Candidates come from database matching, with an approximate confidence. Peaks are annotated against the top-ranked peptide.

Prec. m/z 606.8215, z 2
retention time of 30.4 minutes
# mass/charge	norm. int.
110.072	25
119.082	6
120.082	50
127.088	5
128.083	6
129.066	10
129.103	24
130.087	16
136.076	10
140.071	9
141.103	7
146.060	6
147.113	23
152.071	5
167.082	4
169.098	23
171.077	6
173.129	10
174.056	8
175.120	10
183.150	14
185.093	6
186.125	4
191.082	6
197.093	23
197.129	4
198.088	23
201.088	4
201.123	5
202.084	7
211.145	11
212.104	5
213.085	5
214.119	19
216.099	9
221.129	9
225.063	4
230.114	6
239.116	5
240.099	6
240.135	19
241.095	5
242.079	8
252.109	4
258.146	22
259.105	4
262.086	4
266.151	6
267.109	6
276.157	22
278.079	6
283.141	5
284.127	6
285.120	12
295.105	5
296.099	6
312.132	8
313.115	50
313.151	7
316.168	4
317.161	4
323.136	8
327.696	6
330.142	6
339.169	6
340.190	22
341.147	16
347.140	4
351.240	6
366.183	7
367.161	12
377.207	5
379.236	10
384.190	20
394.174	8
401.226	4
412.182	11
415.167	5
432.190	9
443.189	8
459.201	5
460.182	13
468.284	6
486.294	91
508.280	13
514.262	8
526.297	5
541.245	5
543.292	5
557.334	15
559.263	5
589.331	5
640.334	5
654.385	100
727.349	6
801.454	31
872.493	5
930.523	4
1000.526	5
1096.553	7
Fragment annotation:
- 654.385: y6
- 486.294: y4
- 313.115: internal N[-17.0265]SGA
- 120.082: imm F
- 801.454: y7
- 129.103: y1-H2O
- 147.113: y1
- 169.098: a2
- 198.088: internal SGA-H2O
- 197.093: b2
- 340.190: internal PIE
- 276.157: y2
- 258.146: y2-H2O
- 384.190: a5
- 341.147: b4
- 130.087: y1-NH3
- 557.334: y5
- 183.150: internal PI-CO
- 508.280: internal PAPIE
- 211.145: internal PI
- 412.182: b5
- 379.236: internal PAPI
- 129.066: internal GA
- 216.099: internal SGA
- 323.136: b4-H2O
- 394.174: b5-H2O
- 242.079: internal N[-17.0265]SG
- 313.151: a4
- 468.284: y4-H2O
- 327.696: y6++
- 266.151: internal PAP
- 727.349: b8
- 284.127: b3
- 872.493: y8
- 541.245: b6-H2O
- 316.168: internal AFP
- 401.226: y7++
Match: VN[-17.0265]SGAFPAPIEK (35%)

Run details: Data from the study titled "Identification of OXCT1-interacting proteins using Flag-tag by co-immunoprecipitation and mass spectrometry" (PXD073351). The origin of the sample is Homo sapiens. The study asks how the ketone body enzyme OXCT1, which enters the nucleus after glucose deprivation, acts in liver cancer cells and affects immunotherapy response. Flag-tagged OXCT1 or empty vector was expressed in Huh7 cells with or without glucose deprivation, and interacting proteins were identified by Flag immunoprecipitation and mass spectrometry. Sample details: strain: Huh7; material: cells; extract: Flag immunoprecipitate, in-gel trypsin digest. Digestion was done with trypsin. Instrument: Q Exactive HF-X; fragmentation: HCD.